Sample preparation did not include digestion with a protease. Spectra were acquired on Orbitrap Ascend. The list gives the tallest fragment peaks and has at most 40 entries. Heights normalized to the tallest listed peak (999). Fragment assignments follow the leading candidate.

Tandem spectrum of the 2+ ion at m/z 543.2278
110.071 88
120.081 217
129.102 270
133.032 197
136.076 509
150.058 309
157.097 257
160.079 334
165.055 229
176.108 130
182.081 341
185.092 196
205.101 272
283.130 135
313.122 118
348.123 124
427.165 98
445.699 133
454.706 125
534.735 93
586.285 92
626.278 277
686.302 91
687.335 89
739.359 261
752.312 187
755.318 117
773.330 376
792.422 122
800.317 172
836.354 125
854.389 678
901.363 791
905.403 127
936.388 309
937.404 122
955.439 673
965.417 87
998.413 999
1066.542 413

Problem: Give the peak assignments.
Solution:
998.413: y8
901.363: y7
136.076: imm. Y
773.330: b7
936.388: b8
150.058: y1
157.097: a2
185.092: b2
800.317: y6
313.122: y2
755.318: b7-H2O
686.302: internal PTDKED

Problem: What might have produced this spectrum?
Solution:
  SPTDKEDYM, confident
Likely interfering peptide: MTDIKNDSY [z=2] - y1 182.081, b3 348.123, y5 626.278, y6 739.359, y7 854.389, b8 905.403, y8 955.439